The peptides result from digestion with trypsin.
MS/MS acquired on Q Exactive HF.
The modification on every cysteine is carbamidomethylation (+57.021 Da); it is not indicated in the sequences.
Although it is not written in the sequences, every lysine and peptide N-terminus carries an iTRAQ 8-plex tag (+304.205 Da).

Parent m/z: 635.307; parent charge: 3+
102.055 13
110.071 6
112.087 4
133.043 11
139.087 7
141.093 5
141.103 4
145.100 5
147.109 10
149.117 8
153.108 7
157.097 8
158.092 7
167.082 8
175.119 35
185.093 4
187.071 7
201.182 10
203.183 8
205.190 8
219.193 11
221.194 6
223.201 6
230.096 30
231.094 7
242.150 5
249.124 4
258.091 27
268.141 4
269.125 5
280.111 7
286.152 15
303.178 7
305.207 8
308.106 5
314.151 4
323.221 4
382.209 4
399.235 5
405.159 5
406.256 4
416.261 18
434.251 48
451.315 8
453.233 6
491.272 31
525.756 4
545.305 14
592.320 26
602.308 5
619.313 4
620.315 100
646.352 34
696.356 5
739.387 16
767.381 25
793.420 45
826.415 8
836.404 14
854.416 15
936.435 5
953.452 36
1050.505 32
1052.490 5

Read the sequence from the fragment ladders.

Precursor m/z 635.307, charge 3+, neutral mass 1902.899 Da.

y ions: C-terminus first, starting mass water plus a proton (19.018):
y1 175.119: +156.101 = R
y2 303.178: +128.059 = Q
y3 416.261: +113.083 = L/I
y4 545.305: +129.044 = E
y5 646.352: +101.047 = T
y6 793.420: +147.068 = F
y7 953.452: +160.032 = C(+57.02)
y8 1050.505: +97.053 = P
From the final y ion to the whole peptide (MH+): 853.40 = an unassigned stretch

b series, N-terminal residue first, counted from a proton (1.007):
b1 434.251: +433.244 = E with the terminal +304.21
b2 491.272: +57.021 = G
b3 620.315: +129.043 = E
b4 767.381: +147.066 = F
b5 854.416: +87.035 = S

Record: peptide EGEFSPCFTELQR, matched; mass 1902.909 Da, calculated. Telling L from I takes more than these masses.

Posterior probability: 99%
Matched peaks: 175.119 = y1 +R, 303.178 = y2 +Q, 416.261 = y3 +L, 545.305 = y4 +E, 646.352 = y5 +T, 793.420 = y6 +F, 953.452 = y7 +C, 1050.505 = y8 +P, 525.756 = y8 2+, 434.251 = b1 +E, 491.272 = b2 +G, 620.315 = b3 +E, 767.381 = b4 +F, 854.416 = b5 +S, 158.092 = y1-NH3, 286.152 = y2-NH3, 399.235 = y3-NH3, 936.435 = y7-NH3, 602.308 = b3-H2O, 836.404 = b5-H2O, 406.256 = a1, 592.320 = a3, 157.097 = int(SP-CO), 167.082 = int(SP-H2O), 185.093 = int(SP), 187.071 = int(GE), 230.096 = int(PC-CO), 242.150 = int(LQ), 249.124 = int(FT), 258.091 = int(PC), 280.111 = int(CF-CO), 308.106 = int(CF), 405.159 = int(PCF), 102.055 = E immonium, 112.087 = R-NH3 immonium, 133.043 = C(cam) immonium